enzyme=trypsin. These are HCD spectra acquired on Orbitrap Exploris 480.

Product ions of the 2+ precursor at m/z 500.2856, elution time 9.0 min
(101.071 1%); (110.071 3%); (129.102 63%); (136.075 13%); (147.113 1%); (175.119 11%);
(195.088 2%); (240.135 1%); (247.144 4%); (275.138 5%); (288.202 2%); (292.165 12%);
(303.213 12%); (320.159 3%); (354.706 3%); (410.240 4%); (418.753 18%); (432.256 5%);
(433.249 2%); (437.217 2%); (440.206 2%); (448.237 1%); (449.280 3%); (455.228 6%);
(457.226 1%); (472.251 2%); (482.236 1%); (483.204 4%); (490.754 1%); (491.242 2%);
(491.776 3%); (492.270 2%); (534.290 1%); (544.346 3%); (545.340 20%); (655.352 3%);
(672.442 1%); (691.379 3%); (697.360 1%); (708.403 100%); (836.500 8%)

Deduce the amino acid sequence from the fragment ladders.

The precursor is at m/z 500.2856, its charge is 2+, and its neutral mass is 998.557 Da.

y fragments, read from the C-terminus, starting with one water and one proton (19.018):
y1 175.119: +156.101 = R
y2 303.213: +128.094 = K
y3 432.256: +129.043 = E
y4 545.340: +113.084 = L/I
y5 708.403: +163.063 = Y
y6 836.500: +128.097 = K
MH+ exceeds the last y ion by 163.06, corresponding to Y

Stepping through the b ions from the N-terminus, beginning from a proton (1.007):
b2 292.165: +291.158 = a gap consistent with K + Y
b3 455.228: +163.063 = Y
b5 697.360: +242.132 = a gap consistent with E + L/I, or K + N
Interval from the last b ion to the full peptide (MH+ less H2O): 284.19 = a gap consistent with K + R

It matches YKYLEKR, which is 998.555 Da by calculation. Caveat: nothing in these steps tells L from I.

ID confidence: high
Fragment annotation: 175.119 [y1], 303.213 [y2], 432.256 [y3], 545.340 [y4], 708.403 [y5], 354.706 [y5++], 836.500 [y6], 418.753 [y6++], 292.165 [b2], 455.228 [b3], 697.360 [b5], 691.379 [y5-NH3], 410.240 [y6-NH3++], 275.138 [b2-NH3], 437.217 [b3-H2O], 491.776 [p-NH3++], 534.290 [int(KYLE)], 136.075 [imm(Y)]